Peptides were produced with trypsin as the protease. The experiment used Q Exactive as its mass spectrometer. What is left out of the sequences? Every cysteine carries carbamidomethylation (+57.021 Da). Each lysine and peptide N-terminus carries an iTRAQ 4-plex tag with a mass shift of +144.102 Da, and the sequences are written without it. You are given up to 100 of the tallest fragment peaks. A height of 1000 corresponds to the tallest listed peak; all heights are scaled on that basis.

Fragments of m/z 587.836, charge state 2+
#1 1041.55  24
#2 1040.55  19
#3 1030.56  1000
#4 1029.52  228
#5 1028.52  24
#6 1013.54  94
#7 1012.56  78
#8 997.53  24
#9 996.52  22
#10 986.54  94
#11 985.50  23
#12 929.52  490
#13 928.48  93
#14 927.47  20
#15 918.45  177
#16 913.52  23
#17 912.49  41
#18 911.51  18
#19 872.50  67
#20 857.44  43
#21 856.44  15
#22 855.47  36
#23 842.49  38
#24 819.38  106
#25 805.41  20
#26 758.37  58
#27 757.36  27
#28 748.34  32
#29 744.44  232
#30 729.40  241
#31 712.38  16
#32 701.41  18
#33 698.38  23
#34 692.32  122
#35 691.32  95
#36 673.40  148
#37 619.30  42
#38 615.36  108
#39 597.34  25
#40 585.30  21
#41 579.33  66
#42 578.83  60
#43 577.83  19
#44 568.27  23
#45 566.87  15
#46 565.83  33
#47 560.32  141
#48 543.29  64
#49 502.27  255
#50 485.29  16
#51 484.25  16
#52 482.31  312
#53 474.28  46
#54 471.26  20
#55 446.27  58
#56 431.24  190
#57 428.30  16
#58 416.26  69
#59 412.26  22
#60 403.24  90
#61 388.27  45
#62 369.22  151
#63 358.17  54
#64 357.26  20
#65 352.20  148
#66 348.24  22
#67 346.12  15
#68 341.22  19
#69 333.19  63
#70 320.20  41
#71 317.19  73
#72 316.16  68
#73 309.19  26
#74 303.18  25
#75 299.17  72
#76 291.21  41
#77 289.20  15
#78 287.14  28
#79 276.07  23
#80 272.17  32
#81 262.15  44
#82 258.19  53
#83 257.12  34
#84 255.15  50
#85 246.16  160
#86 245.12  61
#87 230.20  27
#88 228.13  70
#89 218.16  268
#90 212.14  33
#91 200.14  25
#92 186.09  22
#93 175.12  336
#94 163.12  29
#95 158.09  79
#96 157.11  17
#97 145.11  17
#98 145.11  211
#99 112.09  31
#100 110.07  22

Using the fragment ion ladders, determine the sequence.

The neutral mass of the precursor (m/z 587.836, 2+) is 1173.657 Da.

For the y series, read from the C-terminus and start from water plus a proton (19.018):
y1 175.12: +156.10 = R
y2 262.15: +87.03 = S
y3 333.19: +71.04 = A
y4 446.27: +113.08 = L/I
y5 560.32: +114.05 = N
y6 673.40: +113.08 = L/I
y7 744.44: +71.04 = A
y8 872.50: +128.06 = Q
y9 929.52: +57.02 = G
Subtracting the last y ion from MH+: 245.14 = T with the terminal +144.10

b series | from N-terminus | start H+ (1.007):
b1 246.16: +245.15 = T with the terminal +144.10
b2 303.18: +57.02 = G
b3 431.24: +128.06 = Q
b4 502.27: +71.03 = A
b5 615.36: +113.09 = L/I
b6 729.40: +114.04 = N
b7 842.49: +113.09 = L/I
b8 913.52: +71.03 = A
Step from the final b ion to the whole peptide (MH+ - H2O): 243.13 = perhaps R + S (order unknown)

The matching peptide is TGQAINIASR; 1173.659 Da is its calculated mass. The masses do not tell L from I, so that choice is not read from the ladders.

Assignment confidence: secure
Assignments: {"y(9)": 929.52, "y(1)": 175.12, "a(1)": 218.16, "b(4)": 502.27, "b(6)": 729.40, "y(7)": 744.44, "tag ion": 145.11, "b(3)": 431.24, "b(1)": 246.16, "y(6)": 673.40, "y(5)": 560.32, "b(5)": 615.36, "a(3)": 403.24, "y(1)-NH3": 158.09, "internal AIN": 299.17, "internal IN": 228.13, "y(3)-NH3": 316.16, "y(8)": 872.50, "prec-NH3++": 579.33, "y(5)-NH3": 543.29, "y(3)": 333.19, "y(2)-NH3": 245.12, "prec-H2O++": 578.83, "y(4)": 446.27, "a(4)": 474.28, "y(2)": 262.15, "y(9)-NH3": 912.49, "b(7)": 842.49, "y(8)-NH3": 855.47, "internal GQA": 257.12, "immonium R-NH3": 112.09, "internal IN-CO": 200.14, "b(2)": 303.18, "b(8)": 913.52, "internal AINI": 412.26, "internal GQ": 186.09, "internal INI": 341.22, "a(6)": 701.41, "y(9)-H2O": 911.51, "y(1)-H2O": 157.11, "b(6)-NH3": 712.38}